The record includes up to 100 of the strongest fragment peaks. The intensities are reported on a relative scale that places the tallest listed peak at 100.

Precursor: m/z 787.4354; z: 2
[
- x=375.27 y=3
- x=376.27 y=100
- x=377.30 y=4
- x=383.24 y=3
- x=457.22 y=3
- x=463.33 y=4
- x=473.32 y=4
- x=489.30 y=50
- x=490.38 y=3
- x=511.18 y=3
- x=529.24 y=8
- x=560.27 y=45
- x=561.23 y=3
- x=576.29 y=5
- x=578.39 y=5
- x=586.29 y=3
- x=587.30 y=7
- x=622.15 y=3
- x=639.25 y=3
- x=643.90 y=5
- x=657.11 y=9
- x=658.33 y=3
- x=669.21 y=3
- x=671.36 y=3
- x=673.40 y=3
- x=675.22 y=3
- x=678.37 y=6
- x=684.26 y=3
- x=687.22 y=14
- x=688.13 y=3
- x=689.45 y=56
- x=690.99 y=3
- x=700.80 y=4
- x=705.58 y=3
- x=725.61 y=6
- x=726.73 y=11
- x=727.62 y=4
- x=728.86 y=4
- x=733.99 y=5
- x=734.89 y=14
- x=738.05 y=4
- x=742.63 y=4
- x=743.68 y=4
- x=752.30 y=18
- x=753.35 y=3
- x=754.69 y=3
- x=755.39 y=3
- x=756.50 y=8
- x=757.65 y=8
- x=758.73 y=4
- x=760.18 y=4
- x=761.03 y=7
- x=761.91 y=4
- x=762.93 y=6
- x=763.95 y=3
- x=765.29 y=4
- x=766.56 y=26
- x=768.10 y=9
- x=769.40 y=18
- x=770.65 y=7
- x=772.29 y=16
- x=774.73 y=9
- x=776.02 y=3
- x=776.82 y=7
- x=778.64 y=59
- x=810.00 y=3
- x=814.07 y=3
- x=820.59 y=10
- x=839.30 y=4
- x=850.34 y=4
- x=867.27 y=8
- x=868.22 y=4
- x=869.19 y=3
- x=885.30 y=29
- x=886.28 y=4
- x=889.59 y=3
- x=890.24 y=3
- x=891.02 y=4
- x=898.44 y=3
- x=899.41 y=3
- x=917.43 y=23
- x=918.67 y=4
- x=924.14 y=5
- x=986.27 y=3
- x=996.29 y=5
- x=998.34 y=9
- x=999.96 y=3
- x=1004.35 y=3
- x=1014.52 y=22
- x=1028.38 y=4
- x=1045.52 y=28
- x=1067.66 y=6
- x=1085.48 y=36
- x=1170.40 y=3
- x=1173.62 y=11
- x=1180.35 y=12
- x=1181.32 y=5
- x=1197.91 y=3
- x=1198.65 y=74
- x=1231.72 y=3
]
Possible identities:
- AESLQQEVEALK[TMT6plex], 0.99
Modifications: a TMT 6/10/11-plex tag on K12
Calculated monoisotopic mass: 1572.8562 Da
Precursor error: +0.0 ppm
Explained intensity: 64%
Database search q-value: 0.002
Protein match: Dynactin subunit 1 (Dctn1, O08788)
Location: 318-329
Species: Mus musculus
Measured neutral mass: 1572.856 Da
Fragment annotation:
- y1, 376.27
- b11, 1198.65
- p-H2O²⁺, 778.64
- y4, 689.45
- y2, 489.30
- y3, 560.27
- b10, 1085.48
- b8, 885.30
- y7, 1045.52
- y6, 917.43
- b9, 1014.52
- y11²⁺, 752.30
- b7-NH3, 769.40
- y10²⁺, 687.22
- b11-H2O, 1180.35
- y8, 1173.62
- b6, 657.11
- b5, 529.24
- b8-H2O, 867.27
- b11-H2O+i, 1181.32
- b8+i, 886.28
- y1+i, 377.30
- b6-H2O, 639.25
- b5-H2O, 511.18
- y3+i, 561.23
- y2+i, 490.38
- y4-H2O, 671.36
- b4-H2O, 383.24

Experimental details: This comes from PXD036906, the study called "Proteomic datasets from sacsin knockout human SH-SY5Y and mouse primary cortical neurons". Source species: Mus musculus. Digestion was done with trypsin. Tandem mass spectra were obtained by CID. Fragment m/z values are accurate only to about 0.5.